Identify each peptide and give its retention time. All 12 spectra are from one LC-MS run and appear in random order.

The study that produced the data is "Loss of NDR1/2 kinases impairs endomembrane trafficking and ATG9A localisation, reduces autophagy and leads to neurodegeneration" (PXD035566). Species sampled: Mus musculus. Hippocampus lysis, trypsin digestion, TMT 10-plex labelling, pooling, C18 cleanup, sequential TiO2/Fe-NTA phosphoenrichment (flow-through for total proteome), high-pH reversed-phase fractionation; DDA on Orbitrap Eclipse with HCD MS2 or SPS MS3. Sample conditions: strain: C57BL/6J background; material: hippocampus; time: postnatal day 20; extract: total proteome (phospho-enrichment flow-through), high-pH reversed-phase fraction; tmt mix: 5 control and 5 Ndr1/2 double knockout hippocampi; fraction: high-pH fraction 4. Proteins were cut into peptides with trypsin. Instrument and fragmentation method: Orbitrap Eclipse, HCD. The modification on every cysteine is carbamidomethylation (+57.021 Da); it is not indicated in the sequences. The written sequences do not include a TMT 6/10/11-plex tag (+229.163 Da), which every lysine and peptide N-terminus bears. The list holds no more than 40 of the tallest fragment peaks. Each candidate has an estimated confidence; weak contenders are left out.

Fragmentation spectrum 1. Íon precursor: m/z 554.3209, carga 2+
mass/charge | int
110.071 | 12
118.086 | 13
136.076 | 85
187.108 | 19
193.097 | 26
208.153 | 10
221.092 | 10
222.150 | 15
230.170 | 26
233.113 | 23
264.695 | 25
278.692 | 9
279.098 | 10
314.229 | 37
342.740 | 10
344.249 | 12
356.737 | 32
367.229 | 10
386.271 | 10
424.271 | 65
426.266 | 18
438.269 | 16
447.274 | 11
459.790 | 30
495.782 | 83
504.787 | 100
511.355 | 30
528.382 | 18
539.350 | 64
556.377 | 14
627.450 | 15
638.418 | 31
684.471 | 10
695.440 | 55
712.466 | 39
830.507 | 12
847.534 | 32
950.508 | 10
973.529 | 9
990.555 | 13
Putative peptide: RGIVGYDV (prob. 0.99)
Peaks accounted for: {"imm. Y": 136.076, "b7++": 495.782, "b3-NH3": 539.350, "b5-NH3": 695.440, "b5": 712.466, "b5++": 356.737, "b4-NH3": 638.418, "tag ion": 230.170, "int(GY-CO)": 193.097, "y2": 233.113, "b2-NH3": 426.266, "a3": 528.382, "b6++": 438.269, "b3": 556.377, "b7": 990.555, "y1": 118.086, "int(YD)": 279.098, "b1": 386.271, "int(GY)": 221.092, "a5": 684.471, "b7-NH3": 973.529}
Eluted at 66.2 min

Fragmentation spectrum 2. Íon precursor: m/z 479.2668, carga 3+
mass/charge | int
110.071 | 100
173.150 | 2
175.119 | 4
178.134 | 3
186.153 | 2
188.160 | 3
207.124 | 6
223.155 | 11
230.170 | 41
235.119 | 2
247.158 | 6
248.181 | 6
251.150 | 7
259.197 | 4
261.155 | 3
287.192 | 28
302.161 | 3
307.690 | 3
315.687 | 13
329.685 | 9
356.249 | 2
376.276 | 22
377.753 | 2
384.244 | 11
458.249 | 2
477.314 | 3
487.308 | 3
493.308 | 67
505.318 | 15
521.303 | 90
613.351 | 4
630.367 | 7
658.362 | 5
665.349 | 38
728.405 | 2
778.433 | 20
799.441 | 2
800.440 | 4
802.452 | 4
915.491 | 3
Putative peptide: GPHHLCEK (prob. 0.99)
Peaks accounted for: {"imm. H": 110.071, "b3": 521.303, "a3": 493.308, "tag ion": 230.170, "y3": 665.349, "b1": 287.192, "y1": 376.276, "y4": 778.433, "y2": 505.318, "int(HL-CO)": 223.155, "b2": 384.244, "b4++": 329.685, "int(HL)": 251.150, "a4": 630.367, "int(PH-CO)": 207.124, "b4": 658.362, "a1": 259.197, "y5": 915.491, "y2-H2O": 487.308, "b3++": 261.155, "int(PH)": 235.119, "y5++": 458.249, "a2": 356.249}
Eluted at 25.1 min

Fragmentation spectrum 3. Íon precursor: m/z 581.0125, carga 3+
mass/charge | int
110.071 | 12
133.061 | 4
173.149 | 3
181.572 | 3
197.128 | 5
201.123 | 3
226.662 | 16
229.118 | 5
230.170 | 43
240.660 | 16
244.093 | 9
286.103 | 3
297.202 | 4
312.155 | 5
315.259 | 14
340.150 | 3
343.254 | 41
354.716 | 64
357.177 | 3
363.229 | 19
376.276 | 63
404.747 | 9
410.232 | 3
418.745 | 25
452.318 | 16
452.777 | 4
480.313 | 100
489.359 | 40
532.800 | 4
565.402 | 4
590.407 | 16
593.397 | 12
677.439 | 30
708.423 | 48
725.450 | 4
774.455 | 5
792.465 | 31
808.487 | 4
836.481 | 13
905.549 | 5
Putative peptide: LHIDQIDSTLK (prob. 0.99)
Peaks accounted for: {"b2": 480.313, "b4++": 354.716, "y1": 376.276, "b4": 708.423, "tag ion": 230.170, "b1": 343.254, "y2": 489.359, "y5": 792.465, "y4": 677.439, "b5++": 418.745, "y3": 590.407, "b2++": 240.660, "a2": 452.318, "a1": 315.259, "b5": 836.481, "b3": 593.397, "imm. H": 110.071, "int(DQ)": 244.093, "int(ID)": 229.118, "y6": 905.549, "y5-H2O": 774.455, "b3++": 297.202, "a3": 565.402, "a5": 808.487, "b7++": 532.800, "b5-NH3++": 410.232, "int(ID-CO)": 201.123, "int(IDQ)": 357.177}
Eluted at 87.0 min

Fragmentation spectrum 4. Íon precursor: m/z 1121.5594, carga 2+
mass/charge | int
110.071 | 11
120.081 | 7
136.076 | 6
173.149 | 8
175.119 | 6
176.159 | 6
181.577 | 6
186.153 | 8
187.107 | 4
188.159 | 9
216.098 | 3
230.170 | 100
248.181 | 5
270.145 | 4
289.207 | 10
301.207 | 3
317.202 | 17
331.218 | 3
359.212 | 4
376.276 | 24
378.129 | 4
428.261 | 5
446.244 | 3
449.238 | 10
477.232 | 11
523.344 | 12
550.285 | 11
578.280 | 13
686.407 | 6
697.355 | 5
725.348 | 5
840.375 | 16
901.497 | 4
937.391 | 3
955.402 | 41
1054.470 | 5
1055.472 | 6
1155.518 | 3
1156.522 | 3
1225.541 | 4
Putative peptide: SCTFDDVTSVNTYFK (prob. 0.99)
Peaks accounted for: {"tag ion": 230.170, "b6": 955.402, "y1": 376.276, "b1": 317.202, "b5": 840.375, "b3": 578.280, "y2": 523.344, "a3": 550.285, "b2": 477.232, "a1": 289.207, "a2": 449.238, "imm. F": 120.081, "y3": 686.407, "b7 isotope": 1055.472, "imm. Y": 136.076, "a4": 697.355, "b7": 1054.470, "b4": 725.348, "y5": 901.497, "int(FDD)": 378.129, "int(SV)": 187.107, "int(NT)": 216.098, "b6-H2O": 937.391, "b8 isotope": 1156.522, "b8": 1155.518}
Eluted at 114.9 min

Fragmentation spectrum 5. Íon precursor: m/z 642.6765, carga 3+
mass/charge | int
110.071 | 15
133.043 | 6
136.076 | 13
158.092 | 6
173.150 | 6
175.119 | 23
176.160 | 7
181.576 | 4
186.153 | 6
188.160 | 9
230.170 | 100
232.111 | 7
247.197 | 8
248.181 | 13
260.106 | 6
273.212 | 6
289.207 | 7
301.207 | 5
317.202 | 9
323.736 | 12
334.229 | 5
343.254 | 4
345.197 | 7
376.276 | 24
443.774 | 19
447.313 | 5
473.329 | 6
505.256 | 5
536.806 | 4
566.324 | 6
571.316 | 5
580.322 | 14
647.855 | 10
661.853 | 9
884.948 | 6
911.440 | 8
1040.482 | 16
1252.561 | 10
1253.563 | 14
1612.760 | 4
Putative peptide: SKPDEGSYVCVAR (prob. 0.99)
Peaks accounted for: {"tag ion": 230.170, "y1": 175.119, "b4++": 443.774, "y9": 1040.482, "b7++": 580.322, "y11 isotope": 1253.563, "imm. Y": 136.076, "y11": 1252.561, "b1": 317.202, "b8++": 661.853, "y8": 911.440, "a1": 289.207, "y1-NH3": 158.092, "imm. C(cam)": 133.043, "y4": 505.256, "b7-H2O++": 571.316, "b6++": 536.806}
Eluted at 47.5 min

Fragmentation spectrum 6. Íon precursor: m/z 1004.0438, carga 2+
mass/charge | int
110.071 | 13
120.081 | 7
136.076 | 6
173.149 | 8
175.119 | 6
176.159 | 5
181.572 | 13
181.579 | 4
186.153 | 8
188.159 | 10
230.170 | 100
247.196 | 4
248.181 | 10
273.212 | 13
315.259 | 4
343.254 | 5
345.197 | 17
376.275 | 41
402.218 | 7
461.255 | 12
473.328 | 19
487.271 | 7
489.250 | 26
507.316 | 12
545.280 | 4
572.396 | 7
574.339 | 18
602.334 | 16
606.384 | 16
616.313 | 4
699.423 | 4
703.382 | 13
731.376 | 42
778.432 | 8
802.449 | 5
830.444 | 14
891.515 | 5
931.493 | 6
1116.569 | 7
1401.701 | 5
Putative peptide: DGSLEVTGQLGDVMK (prob. 0.99)
Peaks accounted for: {"tag ion": 230.170, "b5": 731.376, "y1": 376.275, "b3": 489.250, "a4": 574.339, "b1": 345.197, "b4": 602.334, "y3": 606.384, "b6": 830.444, "y11++": 703.382, "y2": 507.316, "a3": 461.255, "y5": 778.432, "b2": 402.218, "b9": 1116.569, "b7": 931.493, "b12": 1401.701, "y6": 891.515, "a6": 802.449}
Eluted at 107.8 min

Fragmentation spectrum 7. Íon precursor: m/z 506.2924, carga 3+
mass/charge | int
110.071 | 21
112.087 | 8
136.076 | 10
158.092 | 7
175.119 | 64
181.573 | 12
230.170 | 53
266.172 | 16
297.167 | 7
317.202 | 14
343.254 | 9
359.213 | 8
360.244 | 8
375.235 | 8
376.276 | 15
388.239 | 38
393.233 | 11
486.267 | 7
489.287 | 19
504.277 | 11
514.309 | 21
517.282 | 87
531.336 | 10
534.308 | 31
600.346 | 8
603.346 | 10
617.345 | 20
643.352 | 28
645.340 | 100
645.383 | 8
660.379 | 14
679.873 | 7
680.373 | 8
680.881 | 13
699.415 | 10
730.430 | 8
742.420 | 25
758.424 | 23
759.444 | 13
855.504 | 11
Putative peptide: SAEQIVESIRR (prob. 0.99)
Peaks accounted for: {"b4": 645.340, "b3": 517.282, "y1": 175.119, "tag ion": 230.170, "b2": 388.239, "y5-NH3": 643.352, "y6-NH3": 742.420, "b5": 758.424, "y4-NH3": 514.309, "a4": 617.345, "a3": 489.287, "y4++": 266.172, "b1": 317.202, "y5": 660.379, "y6": 759.444, "y7-NH3": 855.504, "y4": 531.336, "imm. R-NH3": 112.087, "a5": 730.430, "a2": 360.244, "int(ESIR)": 486.267, "y1-NH3": 158.092}
Eluted at 69.3 min

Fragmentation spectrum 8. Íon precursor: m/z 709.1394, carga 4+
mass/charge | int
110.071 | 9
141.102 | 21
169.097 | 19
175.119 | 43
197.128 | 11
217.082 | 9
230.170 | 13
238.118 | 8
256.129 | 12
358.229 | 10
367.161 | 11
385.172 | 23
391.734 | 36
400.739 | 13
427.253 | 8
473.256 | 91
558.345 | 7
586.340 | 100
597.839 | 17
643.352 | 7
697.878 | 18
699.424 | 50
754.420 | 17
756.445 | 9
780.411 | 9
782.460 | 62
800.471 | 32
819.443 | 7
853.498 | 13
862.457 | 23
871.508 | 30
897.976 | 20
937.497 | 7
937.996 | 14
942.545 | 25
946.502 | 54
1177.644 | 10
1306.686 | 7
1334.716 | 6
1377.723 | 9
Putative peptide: QDLLTAAPASEIAEGLNLHTIRDR (prob. 0.99)
Peaks accounted for: {"b3": 586.340, "b2": 473.256, "b5-H2O": 782.460, "y17++": 946.502, "b4": 699.424, "y1": 175.119, "b5": 800.471, "b6": 871.508, "b7": 942.545, "y15++": 862.457, "int(PASE)": 385.172, "int(AP-CO)": 141.102, "y16++": 897.976, "int(AP)": 169.097, "y12++": 697.878, "y13++": 754.420, "y10++": 597.839, "y17-NH3++": 937.996, "tag ion": 230.170, "b6-H2O": 853.498, "int(PAS)": 256.129, "b1": 358.229, "y10-NH3": 1177.644, "y12-NH3": 1377.723, "int(SE)": 217.082, "y6-NH3": 780.411, "imm. H": 110.071, "int(PAS-H2O)": 238.118, "y5-NH3": 643.352, "y17-H2O++": 937.497, "y11-NH3": 1306.686, "a3": 558.345}
Eluted at 116.4 min

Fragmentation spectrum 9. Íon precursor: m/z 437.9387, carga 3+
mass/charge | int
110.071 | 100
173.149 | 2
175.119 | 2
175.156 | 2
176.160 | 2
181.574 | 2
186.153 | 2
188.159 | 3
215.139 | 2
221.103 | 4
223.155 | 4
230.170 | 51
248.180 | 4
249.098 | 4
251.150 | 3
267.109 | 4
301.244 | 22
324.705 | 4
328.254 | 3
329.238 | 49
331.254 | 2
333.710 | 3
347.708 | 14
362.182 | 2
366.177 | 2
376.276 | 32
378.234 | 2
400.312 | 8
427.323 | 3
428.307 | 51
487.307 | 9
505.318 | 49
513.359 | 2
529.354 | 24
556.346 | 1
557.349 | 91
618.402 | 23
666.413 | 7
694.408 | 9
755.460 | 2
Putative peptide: VVEHLEK (prob. 0.99)
Peaks accounted for: {"imm. H": 110.071, "b3": 557.349, "tag ion": 230.170, "b2": 428.307, "b1": 329.238, "y2": 505.318, "y1": 376.276, "a3": 529.354, "y3": 618.402, "a1": 301.244, "b4++": 347.708, "b4": 694.408, "y2-H2O": 487.307, "a2": 400.312, "a4": 666.413, "int(EH)": 267.109, "int(HL-CO)": 223.155, "int(EH-H2O)": 249.098, "int(HL)": 251.150, "int(VEH)": 366.177, "y4++": 378.234, "y4": 755.460}
Eluted at 44.8 min

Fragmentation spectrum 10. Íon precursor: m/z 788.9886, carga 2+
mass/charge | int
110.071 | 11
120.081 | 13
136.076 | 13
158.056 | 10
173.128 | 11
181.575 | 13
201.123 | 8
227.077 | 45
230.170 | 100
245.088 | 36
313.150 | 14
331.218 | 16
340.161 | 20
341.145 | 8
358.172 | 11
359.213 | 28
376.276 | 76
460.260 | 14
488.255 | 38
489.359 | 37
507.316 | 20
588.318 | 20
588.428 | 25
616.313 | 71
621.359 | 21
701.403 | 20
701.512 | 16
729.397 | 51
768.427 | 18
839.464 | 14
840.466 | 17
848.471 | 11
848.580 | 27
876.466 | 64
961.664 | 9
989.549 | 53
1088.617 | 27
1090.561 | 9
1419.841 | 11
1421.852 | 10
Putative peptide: EEQIFLVLK (prob. 0.99)
Peaks accounted for: {"tag ion": 230.170, "y1": 376.276, "b3": 616.313, "b5": 876.466, "b6": 989.549, "b4": 729.397, "b2": 488.255, "y2": 489.359, "b1": 359.213, "y5": 848.580, "b7": 1088.617, "y3": 588.428, "a3": 588.318, "a4": 701.403, "a1": 331.218, "y4": 701.512, "a2": 460.260, "imm. F": 120.081, "a5": 848.471, "y6": 961.664}
Eluted at 127.0 min

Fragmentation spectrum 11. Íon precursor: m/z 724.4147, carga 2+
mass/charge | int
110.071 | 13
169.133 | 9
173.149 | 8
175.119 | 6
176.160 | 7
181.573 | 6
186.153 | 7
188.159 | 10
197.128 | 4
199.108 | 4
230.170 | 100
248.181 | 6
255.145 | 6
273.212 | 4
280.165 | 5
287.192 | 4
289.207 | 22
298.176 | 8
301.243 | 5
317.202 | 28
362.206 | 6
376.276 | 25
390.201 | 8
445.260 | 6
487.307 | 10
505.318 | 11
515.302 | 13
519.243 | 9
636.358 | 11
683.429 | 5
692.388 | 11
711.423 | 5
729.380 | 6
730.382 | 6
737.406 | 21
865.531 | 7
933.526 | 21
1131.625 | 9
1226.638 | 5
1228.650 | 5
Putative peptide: SPTPVTMEK (prob. 0.99)
Peaks accounted for: {"tag ion": 230.170, "b1": 317.202, "y1": 376.276, "a1": 289.207, "y4": 737.406, "y6": 933.526, "b3": 515.302, "y3": 636.358, "y2": 505.318, "a3": 487.307, "y8": 1131.625, "int(TPV)": 298.176, "int(TPV-H2O)": 280.165, "b5": 711.423, "a5": 683.429}
Eluted at 57.1 min

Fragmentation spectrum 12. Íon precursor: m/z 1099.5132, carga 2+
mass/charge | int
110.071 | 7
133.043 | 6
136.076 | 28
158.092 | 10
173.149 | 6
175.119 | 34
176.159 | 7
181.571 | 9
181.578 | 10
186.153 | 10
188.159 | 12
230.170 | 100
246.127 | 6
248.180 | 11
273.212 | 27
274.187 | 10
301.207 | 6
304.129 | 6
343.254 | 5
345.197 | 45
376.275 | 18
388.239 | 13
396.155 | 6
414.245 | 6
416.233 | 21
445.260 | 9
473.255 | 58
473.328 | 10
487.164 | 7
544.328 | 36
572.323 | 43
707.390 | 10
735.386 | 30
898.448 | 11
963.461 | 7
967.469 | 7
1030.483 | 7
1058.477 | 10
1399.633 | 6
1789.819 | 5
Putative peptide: DAGVYYCLASNNYGM[+15.9949]VR (prob. 0.99)
Peaks accounted for: {"tag ion": 230.170, "b3": 473.255, "b1": 345.197, "b4": 572.323, "a4": 544.328, "y1": 175.119, "b5": 735.386, "imm. Y": 136.076, "b2": 416.233, "a2": 388.239, "b6": 898.448, "a5": 707.390, "y2": 274.187, "y1-NH3": 158.092, "b7": 1058.477, "a3": 445.260, "int(YYC)": 487.164, "y9-CH4SO": 963.461, "a7": 1030.483, "imm. C(cam)": 133.043, "y12-CH4SO": 1399.633, "y4-CH4SO": 414.245, "y16-CH4SO": 1789.819}
Eluted at 93.3 min